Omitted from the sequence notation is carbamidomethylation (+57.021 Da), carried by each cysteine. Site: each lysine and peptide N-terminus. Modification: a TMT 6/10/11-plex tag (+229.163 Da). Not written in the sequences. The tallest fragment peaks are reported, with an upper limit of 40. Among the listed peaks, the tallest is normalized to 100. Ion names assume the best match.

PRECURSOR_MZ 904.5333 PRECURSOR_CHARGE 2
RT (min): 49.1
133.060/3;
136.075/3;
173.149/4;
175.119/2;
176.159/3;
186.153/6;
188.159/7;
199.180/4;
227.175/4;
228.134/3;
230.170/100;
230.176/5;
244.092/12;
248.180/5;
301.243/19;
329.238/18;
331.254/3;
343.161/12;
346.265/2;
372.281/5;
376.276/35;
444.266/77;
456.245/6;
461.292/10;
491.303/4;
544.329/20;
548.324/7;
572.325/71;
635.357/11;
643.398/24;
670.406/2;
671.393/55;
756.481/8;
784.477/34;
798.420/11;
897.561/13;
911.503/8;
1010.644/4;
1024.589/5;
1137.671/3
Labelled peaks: y1+ = 376.276, y2+ = 491.303, y3+ = 548.324, y4+ = 635.357, y5+ = 798.420, y6+ = 911.503, y7+ = 1024.589, y8+ = 1137.671, b1+ = 329.238, b2+ = 444.266, b3+ = 572.325, b4+ = 671.393, b5+ = 784.477, b6+ = 897.561, b7+ = 1010.644, a1+ = 301.243, a3+ = 544.329, a4+ = 643.398, a5+ = 756.481, int II-CO = 199.180, int II = 227.175, int QV = 228.134, int DQ = 244.092, int DQV = 343.161, int DQVI = 456.245, Imm-Y = 136.075, whole tag = 230.170
Possible sequences:
1. VDQVIILYSGDK | 0.99
Elemental formula: C77[13C]8H140N16[15N]2O24 | Mass error: +1.3 ppm | Matched intensity: 91% | Backbone bonds with an ion: 11 of 11 | Observed mass: 1807.052 Da | Order taken from the database: none

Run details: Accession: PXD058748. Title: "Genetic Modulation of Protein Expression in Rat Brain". Sample species: Rattus norvegicus. The protein sample was treated with trypsin for digestion. Precursors were fragmented using HCD; instrument: Orbitrap Fusion.